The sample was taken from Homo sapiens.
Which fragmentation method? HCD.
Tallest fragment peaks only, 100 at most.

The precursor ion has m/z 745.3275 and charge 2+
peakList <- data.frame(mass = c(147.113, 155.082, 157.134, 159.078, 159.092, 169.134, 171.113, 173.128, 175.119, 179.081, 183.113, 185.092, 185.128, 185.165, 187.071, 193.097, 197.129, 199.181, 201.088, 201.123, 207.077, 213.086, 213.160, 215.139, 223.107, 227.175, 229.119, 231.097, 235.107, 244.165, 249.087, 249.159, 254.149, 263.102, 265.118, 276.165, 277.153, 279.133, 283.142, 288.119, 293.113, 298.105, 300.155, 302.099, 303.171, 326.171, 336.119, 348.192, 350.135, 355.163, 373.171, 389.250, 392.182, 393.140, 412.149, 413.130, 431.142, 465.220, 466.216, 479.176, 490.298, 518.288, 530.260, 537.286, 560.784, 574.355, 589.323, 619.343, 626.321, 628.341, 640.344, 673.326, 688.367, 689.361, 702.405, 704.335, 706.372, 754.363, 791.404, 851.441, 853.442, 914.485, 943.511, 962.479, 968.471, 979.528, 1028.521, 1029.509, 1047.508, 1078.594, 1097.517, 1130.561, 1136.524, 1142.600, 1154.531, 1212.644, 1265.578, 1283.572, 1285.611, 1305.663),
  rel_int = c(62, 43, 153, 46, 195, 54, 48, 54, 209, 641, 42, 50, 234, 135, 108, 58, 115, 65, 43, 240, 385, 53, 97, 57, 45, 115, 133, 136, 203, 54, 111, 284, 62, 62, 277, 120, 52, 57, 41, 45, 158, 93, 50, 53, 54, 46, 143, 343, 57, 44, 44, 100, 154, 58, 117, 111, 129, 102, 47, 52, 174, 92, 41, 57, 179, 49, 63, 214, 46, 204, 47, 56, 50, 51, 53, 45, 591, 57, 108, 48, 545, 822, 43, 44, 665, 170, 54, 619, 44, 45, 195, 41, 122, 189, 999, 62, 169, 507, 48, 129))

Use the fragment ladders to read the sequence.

With a charge of 2+, the precursor at m/z 745.3275 amounts to 1488.640 Da as a neutral molecule.

y series, C-terminal residue first, counted from water plus a proton (19.018):
y1 175.119: +156.101 = R
y2 276.165: +101.046 = T
y3 389.250: +113.085 = L/I
y4 490.298: +101.048 = T
y5 619.343: +129.045 = E
y6 706.372: +87.029 = S
y7 853.442: +147.070 = F
y8 968.471: +115.029 = D
y9 1097.517: +129.046 = E
y10 1154.531: +57.014 = G
y11 1283.572: +129.041 = E
From the last y ion to the whole peptide (MH+): 206.08 = Y with the terminal +43.01

b-ion series, N-terminus onward, starting at 1.007 (a proton):
b1 207.077: +206.070 = Y with the terminal +43.01
b2 336.119: +129.042 = E
b3 393.140: +57.021 = G

Matched peptide: (+43.01)-YEGEDFSETLTR. Calculated mass: 1488.637 Da. The mass differences alone cannot distinguish L from I.

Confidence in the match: secure
Annotated peaks: internal-EG-CO (159.08) | y(1)+ (175.12) | a(1)+ (179.08) | internal-EG (187.07) | internal-TL-H2O (197.13) | b(1)+ (207.08) | internal-ET-H2O (213.09) | internal-TL (215.14) | internal-ET (231.10) | internal-FS (235.11) | internal-DF (263.10) | y(2)+ (276.17) | internal-GED (302.10) | b(2)+ (336.12) | internal-DFS (350.14) | y(3)+ (389.25) | b(3)+ (393.14) | internal-EGED (431.14) | internal-EDFS (479.18) | y(4)+ (490.30) | y(5)+ (619.34) | y(6)-H2O+ (688.37) | y(6)+ (706.37) | y(7)+ (853.44) | y(8)+ (968.47) | y(9)+ (1097.52) | y(10)-H2O+ (1136.52) | y(10)+ (1154.53) | y(11)+ (1283.57)